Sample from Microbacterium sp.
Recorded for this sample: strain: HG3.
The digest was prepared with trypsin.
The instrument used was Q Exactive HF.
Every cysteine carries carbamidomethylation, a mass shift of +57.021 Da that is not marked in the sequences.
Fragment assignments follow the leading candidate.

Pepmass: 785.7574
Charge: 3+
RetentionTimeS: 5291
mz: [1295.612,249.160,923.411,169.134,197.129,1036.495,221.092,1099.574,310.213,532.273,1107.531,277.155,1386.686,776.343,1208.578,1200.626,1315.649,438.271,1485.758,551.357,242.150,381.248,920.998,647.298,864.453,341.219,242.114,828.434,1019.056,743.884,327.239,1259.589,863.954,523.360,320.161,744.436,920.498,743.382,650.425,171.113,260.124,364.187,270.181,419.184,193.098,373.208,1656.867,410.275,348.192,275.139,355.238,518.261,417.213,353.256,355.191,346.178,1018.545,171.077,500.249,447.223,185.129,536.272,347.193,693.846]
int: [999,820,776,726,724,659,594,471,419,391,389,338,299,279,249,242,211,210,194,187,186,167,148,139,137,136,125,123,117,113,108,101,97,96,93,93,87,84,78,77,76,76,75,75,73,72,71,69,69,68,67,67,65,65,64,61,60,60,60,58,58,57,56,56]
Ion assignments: y3 (347.193), y7 (744.436), y10 (1099.574), y11 (1200.626), y12 (1315.649), y13 (1386.686), y13++ (693.846), y14 (1485.758), y14++ (743.382), y16++ (828.434), y17++ (863.954), y18++ (920.498), b2 (221.092), b3 (320.161), b4 (417.213), a2 (193.098), int LAG (242.150), int GIV (270.181), int PVL (310.213), int VLAG (341.219), int PVLA (381.248), int PVLAG (438.271), int PVLAGI (551.357), y14++ isotope (743.884), y17++ isotope (864.453), y18++ isotope (920.998)
Putative peptide: YGVPVLAGIVADTPEEVRAAAEK (99%)
Modifications: none | Chemical formula: C105H171N27O34 | Calculated monoisotopic mass: 2354.2482 Da | Error: +0.9 ppm | Matched intensity: 35% | Backbone bonds with an ion: 13 of 22 | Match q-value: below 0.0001 | Protein: Succinate--CoA ligase [ADP-forming] subunit beta (sucC, A0AAD3X1V0) | Protein positions: 15-37 | Order not shown by the fragments: Y1-G2, G8-I9, P14-E16, V17-A20, A21-K23